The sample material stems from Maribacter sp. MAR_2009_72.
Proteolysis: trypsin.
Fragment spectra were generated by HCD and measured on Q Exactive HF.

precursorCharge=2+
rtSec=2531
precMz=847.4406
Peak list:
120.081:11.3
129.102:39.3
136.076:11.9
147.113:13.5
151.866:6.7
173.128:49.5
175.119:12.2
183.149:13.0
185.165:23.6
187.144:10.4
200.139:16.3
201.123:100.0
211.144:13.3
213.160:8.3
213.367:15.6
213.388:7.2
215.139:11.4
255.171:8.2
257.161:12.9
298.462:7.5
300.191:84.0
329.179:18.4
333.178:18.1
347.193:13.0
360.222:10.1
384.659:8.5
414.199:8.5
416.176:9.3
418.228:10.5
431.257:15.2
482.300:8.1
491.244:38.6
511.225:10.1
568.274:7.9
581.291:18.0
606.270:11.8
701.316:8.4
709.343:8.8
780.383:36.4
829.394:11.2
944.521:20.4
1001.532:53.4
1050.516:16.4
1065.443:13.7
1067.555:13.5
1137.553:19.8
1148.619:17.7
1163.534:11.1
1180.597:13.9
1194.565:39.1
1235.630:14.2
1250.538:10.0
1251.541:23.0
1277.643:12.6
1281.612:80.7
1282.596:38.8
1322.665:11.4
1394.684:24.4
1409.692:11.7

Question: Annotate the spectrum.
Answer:
ion	m/z
y1	147.113
y3	347.193
y4	418.228
y5	581.291
y6	709.343
y7	780.383
y10	1050.516
y11	1137.553
y12	1194.565
y13	1281.612
y14	1394.684
b2	201.123
b3	300.191
y1-H2O	129.102
y3-H2O	329.179
b5-H2O	482.300
a2	173.128
int. VI-CO	185.165
int. VI	213.160
Y immonium	136.076

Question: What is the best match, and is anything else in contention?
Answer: {"TVVISGSGNVAQYAAEK": 0.99}
Looks chimeric with: GGGLSSSFGGGGTQIAGGVK/2 at m/z 847.43, with y4 360.222, y5 431.257, y12 1001.532, y14 1235.630, y15 1322.665, y16 1409.692